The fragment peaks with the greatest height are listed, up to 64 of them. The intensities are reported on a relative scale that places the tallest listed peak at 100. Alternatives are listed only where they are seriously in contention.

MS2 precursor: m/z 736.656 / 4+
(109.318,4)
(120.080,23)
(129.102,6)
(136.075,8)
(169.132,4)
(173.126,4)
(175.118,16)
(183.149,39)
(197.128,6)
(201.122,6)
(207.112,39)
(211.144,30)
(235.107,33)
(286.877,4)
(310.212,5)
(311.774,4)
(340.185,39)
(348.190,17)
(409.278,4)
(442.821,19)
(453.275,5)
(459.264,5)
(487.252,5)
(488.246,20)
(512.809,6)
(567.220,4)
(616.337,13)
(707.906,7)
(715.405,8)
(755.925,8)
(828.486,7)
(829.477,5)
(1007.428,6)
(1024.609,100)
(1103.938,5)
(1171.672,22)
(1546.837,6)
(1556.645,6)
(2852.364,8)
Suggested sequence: SFLVDQTTDLTVLPLEFPVLVKPTDR
Certainty: 90%
Mods: none
Elemental formula: C136H219N31O41
Calculated monoisotopic mass: 2942.6005 Da
Explained intensity: 82%
Cleavages seen: 10 of 25
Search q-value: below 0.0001
Order not fixed by the main ion series: S1-F2, V4-L13, P14-E16, P18-V19, P23-D25
Peak annotations: 175.118: y1 +R, 488.246: y4 +PTD, 616.337: y5 +K, 715.405: y6 +V, 828.486: y7 +L, 1024.609: y9 +PV, 512.809: y9^2+, 1171.672: y10 +F, 755.925: y13^2+ +PLE, 235.107: b2 +SF, 348.190: b3 +L, 207.112: a2, 169.132: PV-CO internal, 173.126: TV-CO internal, 183.149: LP-CO internal, 197.128: PV internal, 201.122: TV internal, 211.144: LP internal, 310.212: VLP internal, 340.185: PLE internal, 409.278: PVLV internal, 487.252: PLEF internal, 120.080: imm(F)

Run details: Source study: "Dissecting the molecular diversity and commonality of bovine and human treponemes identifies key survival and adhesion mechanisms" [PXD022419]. Conditions of this sample: material: cell pellet. Proteolysis: trypsin. The experiment used Q Exactive as its mass spectrometer.